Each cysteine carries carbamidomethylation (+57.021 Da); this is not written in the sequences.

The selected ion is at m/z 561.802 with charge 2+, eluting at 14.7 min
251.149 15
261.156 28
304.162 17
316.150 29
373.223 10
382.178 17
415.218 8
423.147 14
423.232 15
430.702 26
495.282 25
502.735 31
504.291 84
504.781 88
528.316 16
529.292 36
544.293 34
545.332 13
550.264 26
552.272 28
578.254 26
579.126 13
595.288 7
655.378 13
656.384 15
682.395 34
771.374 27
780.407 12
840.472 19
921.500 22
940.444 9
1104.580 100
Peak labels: y2+ 304.162, y8-H2O++ 495.282, y8++ 504.291, y4-NH3+ 528.316, y4+ 545.332, b5+ 578.254, y5+ 682.395, y6-NH3+ 780.407
Shortlist:
1) DPIDHIKER (prob. 95%)
Mods: none
Chemical formula: C48H79N15O16
Intensity explained: 27%
Cleavages seen: 4 of 8
Protein's organism: Caulobacter vibrioides
Measured neutral mass: 1121.589 Da
Order not shown by the fragments: P2-D4, I6-K7, E8-R9

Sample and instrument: The sample analysed here came from Caulobacter vibrioides NA1000. Conditions of this sample: strain: NA1000; medium: PYE. Proteins were subjected to digestion with trypsin. Instrument used: timsTOF Pro.